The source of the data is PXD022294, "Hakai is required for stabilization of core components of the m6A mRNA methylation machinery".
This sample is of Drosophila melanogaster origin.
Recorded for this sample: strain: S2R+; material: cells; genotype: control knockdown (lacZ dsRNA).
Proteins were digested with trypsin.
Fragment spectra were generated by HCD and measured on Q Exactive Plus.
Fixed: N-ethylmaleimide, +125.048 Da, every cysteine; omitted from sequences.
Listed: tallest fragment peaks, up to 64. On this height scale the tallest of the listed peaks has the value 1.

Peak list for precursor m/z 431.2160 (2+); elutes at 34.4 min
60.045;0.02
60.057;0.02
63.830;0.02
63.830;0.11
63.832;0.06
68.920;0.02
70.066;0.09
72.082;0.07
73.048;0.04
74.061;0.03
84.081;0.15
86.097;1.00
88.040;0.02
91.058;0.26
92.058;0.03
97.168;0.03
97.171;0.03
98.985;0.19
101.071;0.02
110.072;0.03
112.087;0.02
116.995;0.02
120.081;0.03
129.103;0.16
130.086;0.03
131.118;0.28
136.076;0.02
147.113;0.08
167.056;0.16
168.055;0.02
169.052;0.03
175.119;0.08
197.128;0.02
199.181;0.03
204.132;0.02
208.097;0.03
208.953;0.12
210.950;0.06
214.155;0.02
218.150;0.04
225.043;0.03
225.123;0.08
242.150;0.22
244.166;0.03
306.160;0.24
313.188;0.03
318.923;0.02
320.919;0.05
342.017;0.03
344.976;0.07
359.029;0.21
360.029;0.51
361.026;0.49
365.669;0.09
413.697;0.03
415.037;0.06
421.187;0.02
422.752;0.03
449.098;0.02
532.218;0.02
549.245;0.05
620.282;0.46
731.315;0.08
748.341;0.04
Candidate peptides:
1. LQAQDMR | high, 99%
Elemental formula: C34H60N12O12S
Calculated monoisotopic mass: 860.4174 Da
Precursor error: +0.0 ppm
Matched intensity: 39%
Bonds covered: 6 of 6
Protein's organism: Drosophila melanogaster
Observed mass: 860.417 Da
Peak annotations: {"imm L/I": 86.097, "y5": 620.282, "y2": 306.160, "b2": 242.150, "y6-H2O++": 365.669, "y6-NH3": 731.315, "b2-NH3": 225.123, "y1": 175.119, "y4": 549.245, "y6": 748.341, "b3": 313.188, "imm Q": 101.071, "y4-NH3": 532.218, "imm R-NH3": 112.087, "y3": 421.187, "a2": 214.155, "imm D": 88.040}